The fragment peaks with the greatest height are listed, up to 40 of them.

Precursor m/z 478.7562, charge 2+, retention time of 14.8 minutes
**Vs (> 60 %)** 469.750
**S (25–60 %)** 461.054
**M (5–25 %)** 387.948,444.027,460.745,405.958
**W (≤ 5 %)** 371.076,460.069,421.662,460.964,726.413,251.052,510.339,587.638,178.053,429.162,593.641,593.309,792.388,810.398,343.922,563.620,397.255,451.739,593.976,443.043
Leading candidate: ETTDLLHK
Estimated confidence: 99%
Elemental formula: C41H69N11O15
Theoretical neutral mass: 955.4975 Da
Precursor mass error: +0.4 ppm
Bonds covered: 4 of 7
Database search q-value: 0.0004
Taxon: Staphylococcus aureus
Observed mass: 955.498 Da
Assignments: 397.26 y3+; 429.16 b4-H2O+; 469.75 prec-H2O++; 510.34 y4+; 726.41 y6+; 792.39 b7-H2O+; 810.40 b7+

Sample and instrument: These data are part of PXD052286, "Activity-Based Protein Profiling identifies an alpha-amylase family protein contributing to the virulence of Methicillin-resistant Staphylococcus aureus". Organism: Staphylococcus aureus. The sample: strain: USA300 JE2; material: cells; medium: tryptic soy agar with 100 mM MgCl2; time: 24 h growth; extract: streptavidin enrichment of probe-labelled proteins. The proteins underwent trypsin digestion. Spectra were acquired by CID fragmentation; the instrument was LTQ Orbitrap.